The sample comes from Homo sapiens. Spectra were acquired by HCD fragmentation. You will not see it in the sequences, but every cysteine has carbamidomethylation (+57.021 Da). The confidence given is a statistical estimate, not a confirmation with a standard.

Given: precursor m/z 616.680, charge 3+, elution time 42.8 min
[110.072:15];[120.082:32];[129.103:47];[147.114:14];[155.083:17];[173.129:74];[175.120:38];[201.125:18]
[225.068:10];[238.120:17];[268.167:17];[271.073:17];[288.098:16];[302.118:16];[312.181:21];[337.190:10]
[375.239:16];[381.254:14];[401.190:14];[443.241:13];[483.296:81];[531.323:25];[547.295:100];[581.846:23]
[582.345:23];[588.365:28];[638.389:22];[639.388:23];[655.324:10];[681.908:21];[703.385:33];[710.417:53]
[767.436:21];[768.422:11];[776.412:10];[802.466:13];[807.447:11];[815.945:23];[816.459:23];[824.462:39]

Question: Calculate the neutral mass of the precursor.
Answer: Computed: 1847.018 Da. Method: (m/z − 1.00728) × 3.

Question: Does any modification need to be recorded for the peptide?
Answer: The answer is no.

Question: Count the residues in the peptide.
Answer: Its length is 17 residues.

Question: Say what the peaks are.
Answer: 175.120 y1, 443.241 y4, 531.323 y9++, 581.846 y10++, 638.389 y11++, 681.908 y12++, 710.417 y13++, 767.436 y14++, 824.462 y15++, 201.125 b2, 815.945 y15-NH3++, 173.129 a2, 110.072 immonium H, 582.345 y10++ isotope

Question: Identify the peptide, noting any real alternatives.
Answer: SLNNGSITHLVIRPNGR
Confidence: very high, 99%

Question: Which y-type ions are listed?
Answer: y1, y4, y9, y10, y11, y12, y13, y14 and y15.

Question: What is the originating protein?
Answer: Serine/threonine-protein phosphatase PGAM5, mitochondrial (PGAM5, Q96HS1), residues 253 to 269.

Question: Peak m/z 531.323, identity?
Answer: m/z 531.323 is labelled y9++, which refers to the last 9 residues (HLVIRPNGR), charge 2+.